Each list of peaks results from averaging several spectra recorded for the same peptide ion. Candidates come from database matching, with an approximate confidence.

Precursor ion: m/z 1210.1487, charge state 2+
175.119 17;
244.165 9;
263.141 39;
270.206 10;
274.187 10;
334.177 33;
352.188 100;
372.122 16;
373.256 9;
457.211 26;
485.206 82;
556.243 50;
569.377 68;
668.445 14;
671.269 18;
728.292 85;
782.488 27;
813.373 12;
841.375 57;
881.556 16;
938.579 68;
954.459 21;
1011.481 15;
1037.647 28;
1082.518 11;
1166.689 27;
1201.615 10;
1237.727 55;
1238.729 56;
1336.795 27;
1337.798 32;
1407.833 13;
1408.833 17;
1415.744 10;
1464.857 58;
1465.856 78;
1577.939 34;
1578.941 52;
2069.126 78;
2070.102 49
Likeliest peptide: C(+39.99)DLIADGIIGAVAEVGVN(+0.98)VPVVVR
Confidence: 99%
Source protein: Succinate--CoA ligase [ADP-forming] subunit beta (sucC, P0A836)
Location: 325-348
Species: Escherichia coli
Ions assigned: [(175.119, "y1"), (274.187, "y2"), (373.256, "y3"), (569.377, "y5"), (668.445, "y6"), (372.122, "b3"), (485.206, "b4"), (556.243, "b5"), (671.269, "b6"), (728.292, "b7"), (841.375, "b8"), (954.459, "b9"), (1011.481, "b10"), (1082.518, "b11"), (457.211, "a4"), (813.373, "a8")]

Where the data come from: Sample origin: Escherichia coli. The fragments were produced by HCD.